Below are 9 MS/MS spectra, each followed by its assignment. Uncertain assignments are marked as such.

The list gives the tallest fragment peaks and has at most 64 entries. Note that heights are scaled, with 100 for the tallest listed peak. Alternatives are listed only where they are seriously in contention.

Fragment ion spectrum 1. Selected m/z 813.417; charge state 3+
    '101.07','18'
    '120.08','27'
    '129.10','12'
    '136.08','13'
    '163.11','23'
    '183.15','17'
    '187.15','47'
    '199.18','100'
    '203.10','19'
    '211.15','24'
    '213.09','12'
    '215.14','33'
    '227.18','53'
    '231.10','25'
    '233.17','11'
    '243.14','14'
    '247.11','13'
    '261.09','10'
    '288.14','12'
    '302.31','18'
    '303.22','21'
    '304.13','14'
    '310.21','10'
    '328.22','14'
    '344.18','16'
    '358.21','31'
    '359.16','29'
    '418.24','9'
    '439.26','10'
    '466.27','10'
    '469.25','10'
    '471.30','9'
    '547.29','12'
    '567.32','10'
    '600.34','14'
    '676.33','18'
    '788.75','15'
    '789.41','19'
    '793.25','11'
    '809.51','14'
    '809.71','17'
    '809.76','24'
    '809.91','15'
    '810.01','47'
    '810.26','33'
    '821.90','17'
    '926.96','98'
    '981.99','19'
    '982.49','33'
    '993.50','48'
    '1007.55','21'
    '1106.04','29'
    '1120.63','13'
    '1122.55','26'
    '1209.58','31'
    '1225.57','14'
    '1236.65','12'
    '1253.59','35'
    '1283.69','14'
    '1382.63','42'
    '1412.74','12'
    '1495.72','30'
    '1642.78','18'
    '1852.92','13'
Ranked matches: {"LLTEQPLFIEMEGFLEEDRK at M+1": "99%"}
What each peak is: 199.18 [a2+], 926.96 [y15++], 227.18 [b2+], 993.50 [y8+], 187.15 [LT-CO internal], 1382.63 [y11+], 1253.59 [y10+], 982.49 [y16-NH3++], 215.14 [LT internal], 358.21 [PLF internal], 1495.72 [y12+], 359.16 [TEQ internal], 1106.04 [y18++], 120.08 [F immonium], 1122.55 [y9+], 231.10 [TE internal], 211.15 [PL internal], 303.22 [y2+], 203.10 [TE-CO internal], 789.41 [y6+], 981.99 [y16-H2O++], 101.07 [Q immonium], 1642.78 [y13+], 676.33 [y5+], 183.15 [PL-CO internal], 821.90 [y13++], 344.18 [LTE internal], 328.22 [b3+], 243.14 [IE internal], 600.34 [PLFIE internal], 1852.92 [y15+], 547.29 [y4+], 213.09 [TE-H2O internal], 129.10 [y1-H2O+], 310.21 [b3-H2O+], 261.09 [EM internal], 439.26 [b4-H2O+], 567.32 [b5-H2O+], 471.30 [PLFI internal], 418.24 [y3+]

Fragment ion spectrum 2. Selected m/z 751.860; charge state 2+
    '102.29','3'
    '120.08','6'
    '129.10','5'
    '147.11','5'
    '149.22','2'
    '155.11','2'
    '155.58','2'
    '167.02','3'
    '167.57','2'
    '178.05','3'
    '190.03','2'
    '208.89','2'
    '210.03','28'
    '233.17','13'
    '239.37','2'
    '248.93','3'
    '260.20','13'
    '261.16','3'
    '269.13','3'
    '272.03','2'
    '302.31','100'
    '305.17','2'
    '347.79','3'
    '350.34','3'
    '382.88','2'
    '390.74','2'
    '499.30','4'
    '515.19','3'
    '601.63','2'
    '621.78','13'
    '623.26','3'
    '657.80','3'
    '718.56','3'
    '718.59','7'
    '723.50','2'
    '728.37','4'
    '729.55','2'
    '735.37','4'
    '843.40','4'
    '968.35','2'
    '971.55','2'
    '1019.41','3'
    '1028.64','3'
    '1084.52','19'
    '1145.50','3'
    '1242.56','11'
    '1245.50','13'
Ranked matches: {"IFPGNMDNN[Deamidated]SHKK": "60%", "IFPGNMDN[Deamidated]NSHKK": "40%"}
Localization is not certain.
What each peak is, taking the likeliest candidate: 233.17 [a2+], 621.78 [y11++], 1242.56 [y11+], 120.08 [F immonium], 147.11 [y1+], 129.10 [y1-H2O+], 499.30 [y4+], 728.37 [y6+], 843.40 [y7+], 261.16 [b2+], 1145.50 [y10+]

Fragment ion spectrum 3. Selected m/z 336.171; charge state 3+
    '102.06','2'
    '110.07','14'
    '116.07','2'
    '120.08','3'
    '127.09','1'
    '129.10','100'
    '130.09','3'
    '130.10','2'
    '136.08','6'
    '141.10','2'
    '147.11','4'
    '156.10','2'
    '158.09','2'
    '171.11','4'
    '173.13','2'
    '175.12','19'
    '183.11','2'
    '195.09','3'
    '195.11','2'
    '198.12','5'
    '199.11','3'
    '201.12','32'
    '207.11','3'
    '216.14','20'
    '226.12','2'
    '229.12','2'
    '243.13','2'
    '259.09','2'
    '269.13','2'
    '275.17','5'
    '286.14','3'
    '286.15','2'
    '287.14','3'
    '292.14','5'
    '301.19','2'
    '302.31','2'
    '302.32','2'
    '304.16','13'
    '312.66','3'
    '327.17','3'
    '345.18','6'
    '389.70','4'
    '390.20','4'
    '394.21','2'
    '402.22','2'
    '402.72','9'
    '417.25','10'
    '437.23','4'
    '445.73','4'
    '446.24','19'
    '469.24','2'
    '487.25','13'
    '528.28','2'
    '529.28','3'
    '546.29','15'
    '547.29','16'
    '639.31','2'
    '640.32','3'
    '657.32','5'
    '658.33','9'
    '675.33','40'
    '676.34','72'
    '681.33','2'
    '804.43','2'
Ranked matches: {"DLPGHPN[Deamidated]GAK": "99%"}
What each peak is: 129.10 [y1-H2O+], 201.12 [a2+], 446.24 [y9++], 110.07 [H immonium], 487.25 [y5+], 275.17 [y3+], 390.20 [y4+], 147.11 [y1+], 389.70 [y8++], 130.09 [y1-NH3+], 312.66 [y6++], 229.12 [b2+], 681.33 [y7+]

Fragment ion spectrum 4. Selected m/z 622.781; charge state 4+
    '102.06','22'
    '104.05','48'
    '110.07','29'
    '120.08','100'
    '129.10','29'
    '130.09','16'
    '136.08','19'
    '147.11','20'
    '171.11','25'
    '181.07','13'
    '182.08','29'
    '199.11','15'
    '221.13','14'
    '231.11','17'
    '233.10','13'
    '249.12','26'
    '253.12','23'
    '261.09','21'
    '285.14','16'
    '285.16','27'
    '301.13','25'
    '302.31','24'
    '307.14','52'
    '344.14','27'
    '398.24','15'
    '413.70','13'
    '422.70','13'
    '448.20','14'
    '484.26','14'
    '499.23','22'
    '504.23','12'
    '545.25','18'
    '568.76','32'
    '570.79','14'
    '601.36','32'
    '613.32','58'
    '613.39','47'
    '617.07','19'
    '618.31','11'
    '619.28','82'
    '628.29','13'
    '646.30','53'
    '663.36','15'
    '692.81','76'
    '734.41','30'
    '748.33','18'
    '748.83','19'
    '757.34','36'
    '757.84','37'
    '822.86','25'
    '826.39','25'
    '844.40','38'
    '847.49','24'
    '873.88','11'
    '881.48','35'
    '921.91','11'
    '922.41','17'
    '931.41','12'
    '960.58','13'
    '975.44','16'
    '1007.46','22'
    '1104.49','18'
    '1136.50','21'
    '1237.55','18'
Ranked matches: {"TPYHFPTMEFTEN[Deamidated]NDRTVC[Carbamidomethyl]K": "70%", "TPYHFPTMEFTENN[Deamidated]DRTVC[Carbamidomethyl]K": "25%"}
Localization is not certain.
What each peak is, taking the likeliest candidate: 120.08 [F immonium], 619.28 [y10++], 692.81 [y11++], 646.30 [b5+], 307.14 [y2+], 104.05 [M immonium], 844.40 [b7+], 757.84 [y12++ M+1], 757.34 [y12++], 568.76 [y9++], 129.10 [y1-H2O+], 110.07 [H immonium], 249.12 [FT internal], 822.86 [y13++], 301.13 [YH internal], 826.39 [b7-H2O+], 171.11 [a2+], 1007.46 [y8+], 102.06 [E immonium], 499.23 [b4+], 1136.50 [y9+], 261.09 [ME internal], 147.11 [y1+], 748.83 [y12-H2O++ M+1], 136.08 [Y immonium], 545.25 [PYHF internal], 748.33 [y12-H2O++], 1237.55 [y10+], 1104.49 [b9+], 922.41 [y15++ M+1], 231.11 [FT-H2O internal], 285.14 [HF internal], 130.09 [y1-NH3+], 975.44 [b8+], 199.11 [b2+], 663.36 [y5+], 221.13 [FT-CO internal], 448.20 [YHF internal], 413.70 [b7-H2O++], 628.29 [b5-H2O+], 233.10 [TM internal], 422.70 [b7++], 504.23 [y8++], 921.91 [y15++], 618.31 [a5+]

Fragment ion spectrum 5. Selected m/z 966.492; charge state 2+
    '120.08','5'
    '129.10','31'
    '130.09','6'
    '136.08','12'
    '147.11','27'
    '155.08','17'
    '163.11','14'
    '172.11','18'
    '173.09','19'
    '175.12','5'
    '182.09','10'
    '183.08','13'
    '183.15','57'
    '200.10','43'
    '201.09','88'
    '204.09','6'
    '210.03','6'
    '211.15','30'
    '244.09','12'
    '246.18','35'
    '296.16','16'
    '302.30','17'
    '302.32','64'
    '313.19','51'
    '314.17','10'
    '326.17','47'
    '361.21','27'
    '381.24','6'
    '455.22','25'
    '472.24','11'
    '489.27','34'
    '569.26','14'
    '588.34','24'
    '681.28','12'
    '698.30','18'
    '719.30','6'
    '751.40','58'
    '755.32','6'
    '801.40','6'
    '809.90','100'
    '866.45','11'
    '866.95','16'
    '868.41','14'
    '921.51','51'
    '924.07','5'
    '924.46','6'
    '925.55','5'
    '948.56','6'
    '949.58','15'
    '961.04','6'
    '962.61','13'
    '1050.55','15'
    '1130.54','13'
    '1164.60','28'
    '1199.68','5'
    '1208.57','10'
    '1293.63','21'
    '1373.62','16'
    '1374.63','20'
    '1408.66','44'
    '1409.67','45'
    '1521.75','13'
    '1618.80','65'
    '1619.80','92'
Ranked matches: {"QAIPLDENEGIYVQDVK at M+1": "65%", "Q[Deamidated]AIPLDENEGIYVQDVK": "25%"}
The extra dalton could be deamidation or an isotope peak.
What each peak is, taking the likeliest candidate: 809.90 [y14++], 1619.80 [y14+ M+1], 1618.80 [y14+], 751.40 [y6+], 183.15 [IP-CO internal], 921.51 [y8+], 313.19 [b3+], 326.17 [PLD internal], 1409.67 [y12+ M+1], 1408.66 [y12+], 200.10 [b2+], 246.18 [y2+], 489.27 [y4+], 129.10 [y1-H2O+], 211.15 [IP internal], 1164.60 [y10+], 361.21 [y3+], 147.11 [y1+], 455.22 [PLDE internal], 588.34 [y5+], 1293.63 [y11+], 172.11 [a2+], 698.30 [PLDENE internal], 866.95 [y15++ M+1], 296.16 [b3-NH3+], 1050.55 [y9+], 569.26 [PLDEN internal], 1521.75 [y13+], 183.08 [b2-NH3+], 136.08 [Y immonium], 244.09 [EN internal], 472.24 [y4-NH3+], 866.45 [y15++], 182.09 [b2-H2O+], 801.40 [y14-NH3++], 130.09 [y1-NH3+]

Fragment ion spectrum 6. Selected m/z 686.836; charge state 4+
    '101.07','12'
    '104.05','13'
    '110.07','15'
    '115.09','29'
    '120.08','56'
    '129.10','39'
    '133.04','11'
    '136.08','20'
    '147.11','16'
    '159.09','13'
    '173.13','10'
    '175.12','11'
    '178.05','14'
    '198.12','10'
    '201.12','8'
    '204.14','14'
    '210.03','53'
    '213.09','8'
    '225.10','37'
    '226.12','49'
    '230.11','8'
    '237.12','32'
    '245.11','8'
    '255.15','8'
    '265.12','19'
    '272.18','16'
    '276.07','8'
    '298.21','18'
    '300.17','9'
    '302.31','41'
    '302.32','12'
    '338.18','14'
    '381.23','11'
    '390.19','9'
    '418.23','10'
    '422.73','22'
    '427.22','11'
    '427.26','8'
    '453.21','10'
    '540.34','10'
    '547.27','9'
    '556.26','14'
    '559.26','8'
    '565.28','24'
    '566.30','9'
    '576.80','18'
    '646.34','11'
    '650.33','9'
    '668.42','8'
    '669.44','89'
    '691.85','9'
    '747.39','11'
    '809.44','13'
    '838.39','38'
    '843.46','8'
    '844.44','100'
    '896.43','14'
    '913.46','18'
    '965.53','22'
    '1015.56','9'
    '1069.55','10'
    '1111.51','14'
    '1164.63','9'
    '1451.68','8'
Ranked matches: {"SHIDIIHGHAAFTC[Carbamidomethyl]DPQPTVEVN[Deamidated]GK": "95%"}
What each peak is: 844.44 [y8+], 120.08 [F immonium], 129.10 [y1-H2O+], 838.39 [b15++], 225.10 [b2+], 422.73 [y8++], 576.80 [b11++], 147.11 [y1+], 110.07 [H immonium], 204.14 [y2+], 338.18 [b3+], 101.07 [Q immonium], 427.22 [PTVE internal], 646.34 [y6+], 133.04 [C(cam) immonium], 747.39 [y7+], 1069.55 [y10+], 453.21 [b4+], 418.23 [y4+], 547.27 [y5+], 650.33 [b12++], 566.30 [b5+], 691.85 [b13-H2O++], 559.26 [b15+++]

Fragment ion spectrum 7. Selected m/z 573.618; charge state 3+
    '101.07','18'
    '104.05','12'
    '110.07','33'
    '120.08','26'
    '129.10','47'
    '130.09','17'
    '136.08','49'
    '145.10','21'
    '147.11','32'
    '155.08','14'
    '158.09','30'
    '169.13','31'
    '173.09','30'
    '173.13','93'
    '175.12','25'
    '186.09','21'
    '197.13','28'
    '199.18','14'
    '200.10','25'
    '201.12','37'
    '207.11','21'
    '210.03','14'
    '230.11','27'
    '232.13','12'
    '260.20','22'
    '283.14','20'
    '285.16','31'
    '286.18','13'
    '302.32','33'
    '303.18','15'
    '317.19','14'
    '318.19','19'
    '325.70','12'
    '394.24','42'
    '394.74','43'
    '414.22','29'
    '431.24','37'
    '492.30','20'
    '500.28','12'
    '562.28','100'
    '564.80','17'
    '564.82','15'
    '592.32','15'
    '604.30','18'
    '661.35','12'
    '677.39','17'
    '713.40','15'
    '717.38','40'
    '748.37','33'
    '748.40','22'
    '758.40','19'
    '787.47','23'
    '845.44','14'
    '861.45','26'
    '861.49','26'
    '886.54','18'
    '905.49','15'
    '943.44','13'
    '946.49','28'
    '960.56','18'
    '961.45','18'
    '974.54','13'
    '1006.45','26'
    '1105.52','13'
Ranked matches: no reliable match

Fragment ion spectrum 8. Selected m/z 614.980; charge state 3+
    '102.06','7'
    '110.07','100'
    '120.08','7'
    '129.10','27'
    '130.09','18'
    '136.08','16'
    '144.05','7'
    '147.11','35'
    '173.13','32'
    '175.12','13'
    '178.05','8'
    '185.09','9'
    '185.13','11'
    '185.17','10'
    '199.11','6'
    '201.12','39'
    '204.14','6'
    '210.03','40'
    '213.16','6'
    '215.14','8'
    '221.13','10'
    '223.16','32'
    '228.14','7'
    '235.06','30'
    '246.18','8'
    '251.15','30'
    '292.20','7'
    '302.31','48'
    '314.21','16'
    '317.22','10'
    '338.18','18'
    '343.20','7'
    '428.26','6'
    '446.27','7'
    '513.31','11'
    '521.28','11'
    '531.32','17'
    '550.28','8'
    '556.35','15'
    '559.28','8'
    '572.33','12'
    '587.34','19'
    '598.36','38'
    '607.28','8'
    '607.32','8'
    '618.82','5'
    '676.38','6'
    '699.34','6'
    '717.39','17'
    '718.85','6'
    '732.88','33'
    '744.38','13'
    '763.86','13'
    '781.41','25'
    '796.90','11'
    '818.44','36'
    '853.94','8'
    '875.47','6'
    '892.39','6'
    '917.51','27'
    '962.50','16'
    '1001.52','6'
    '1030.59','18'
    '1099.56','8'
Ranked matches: {"HLNLEHHSNMIAEAVK": "90%"}
What each peak is: 110.07 [H immonium], 147.11 [y1+], 223.16 [a2+], 251.15 [b2+], 129.10 [y1-H2O+], 130.09 [y1-NH3+], 962.50 [y9+], 763.86 [b13++], 744.38 [b6+], 796.90 [y14++], 317.22 [y3+], 607.28 [b10++], 1099.56 [y10+], 607.32 [b5+], 246.18 [y2+], 550.28 [y10++], 102.06 [E immonium], 446.27 [y4+], 875.47 [y8+], 699.34 [b12++], 428.26 [y4-H2O+], 618.82 [y11++]

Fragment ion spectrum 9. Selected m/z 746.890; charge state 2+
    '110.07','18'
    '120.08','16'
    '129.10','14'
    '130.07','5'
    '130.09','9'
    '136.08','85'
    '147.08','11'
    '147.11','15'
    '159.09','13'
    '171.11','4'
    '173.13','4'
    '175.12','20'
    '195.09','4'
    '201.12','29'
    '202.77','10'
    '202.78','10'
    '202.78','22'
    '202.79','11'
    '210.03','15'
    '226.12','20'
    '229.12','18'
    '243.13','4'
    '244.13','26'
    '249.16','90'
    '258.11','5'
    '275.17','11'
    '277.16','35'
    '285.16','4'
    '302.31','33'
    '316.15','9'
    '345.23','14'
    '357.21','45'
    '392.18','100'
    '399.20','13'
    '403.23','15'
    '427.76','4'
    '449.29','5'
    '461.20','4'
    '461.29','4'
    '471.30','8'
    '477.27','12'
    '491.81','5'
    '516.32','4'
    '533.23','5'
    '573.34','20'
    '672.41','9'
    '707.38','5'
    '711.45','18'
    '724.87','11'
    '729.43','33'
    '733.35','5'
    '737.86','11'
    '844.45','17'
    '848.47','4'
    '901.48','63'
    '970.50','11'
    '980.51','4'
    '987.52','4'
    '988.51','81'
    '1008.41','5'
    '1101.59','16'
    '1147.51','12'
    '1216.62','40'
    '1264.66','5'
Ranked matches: {"YLDLSGN[Deamidated]GVGLQGAK": "99%"}
What each peak is: 392.18 [b3+], 249.16 [a2+], 136.08 [Y immonium], 988.51 [y11+], 901.48 [y10+], 1216.62 [y13+], 277.16 [b2+], 729.43 [y8+], 201.12 [y2-NH3+], 573.34 [y6+], 229.12 [LD internal], 844.45 [y9+], 1101.59 [y12+], 147.11 [y1+], 403.23 [y4+], 129.10 [y1-H2O+], 970.50 [y11-H2O+], 275.17 [y3+], 672.41 [y7+], 130.09 [y1-NH3+], 316.15 [DLS internal], 171.11 [GL internal], 516.32 [y5+]

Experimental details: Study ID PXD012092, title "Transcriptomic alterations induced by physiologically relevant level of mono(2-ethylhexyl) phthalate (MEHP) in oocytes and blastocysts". The sample was sourced from Bos taurus. Experimental condition: material: in vitro matured oocytes (pool of 200). The proteins had been digested by trypsin. The spectra were recorded on Q Exactive.